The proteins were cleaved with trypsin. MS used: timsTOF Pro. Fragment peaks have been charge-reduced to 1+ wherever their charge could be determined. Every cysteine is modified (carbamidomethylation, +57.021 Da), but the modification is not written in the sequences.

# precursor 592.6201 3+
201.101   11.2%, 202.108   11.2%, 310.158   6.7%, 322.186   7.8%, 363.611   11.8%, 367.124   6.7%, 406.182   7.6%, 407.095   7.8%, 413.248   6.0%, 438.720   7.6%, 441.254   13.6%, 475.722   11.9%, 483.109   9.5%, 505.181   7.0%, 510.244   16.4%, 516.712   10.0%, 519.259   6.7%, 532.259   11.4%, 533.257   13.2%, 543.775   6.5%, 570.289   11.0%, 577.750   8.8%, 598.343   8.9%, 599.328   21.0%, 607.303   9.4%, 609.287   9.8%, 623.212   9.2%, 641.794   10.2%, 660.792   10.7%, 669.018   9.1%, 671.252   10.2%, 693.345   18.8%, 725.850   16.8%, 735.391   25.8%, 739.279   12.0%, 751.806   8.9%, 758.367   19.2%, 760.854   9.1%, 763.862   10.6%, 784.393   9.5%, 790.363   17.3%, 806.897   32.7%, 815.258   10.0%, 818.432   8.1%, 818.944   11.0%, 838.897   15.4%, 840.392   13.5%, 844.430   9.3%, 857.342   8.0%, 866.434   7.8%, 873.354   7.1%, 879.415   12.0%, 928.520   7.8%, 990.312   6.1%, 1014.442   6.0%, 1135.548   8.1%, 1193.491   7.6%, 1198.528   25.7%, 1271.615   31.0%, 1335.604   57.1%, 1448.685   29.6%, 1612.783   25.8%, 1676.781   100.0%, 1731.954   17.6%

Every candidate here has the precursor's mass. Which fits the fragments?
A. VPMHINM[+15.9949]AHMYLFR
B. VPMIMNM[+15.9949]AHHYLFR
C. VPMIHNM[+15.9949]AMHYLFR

Option C.

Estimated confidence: good, 90%
Lower-ranked matches: VPMIHNMAM[+15.9949]HYLFR (speculative, 5%)
Annotated peaks, taking the likeliest candidate: 310.16 -> b3-H2O, 322.19 -> y2, 441.25 -> b4, 598.34 -> y4, 735.39 -> y5, 758.37 -> y12-CH4SO²⁺, 790.36 -> y12²⁺, 806.90 -> y13-CH4SO²⁺, 838.90 -> y13²⁺, 866.43 -> y6, 1198.53 -> y9, 1271.62 -> y10-CH4SO, 1335.60 -> y10, 1448.69 -> y11, 1612.78 -> y13-CH4SO, 1676.78 -> y13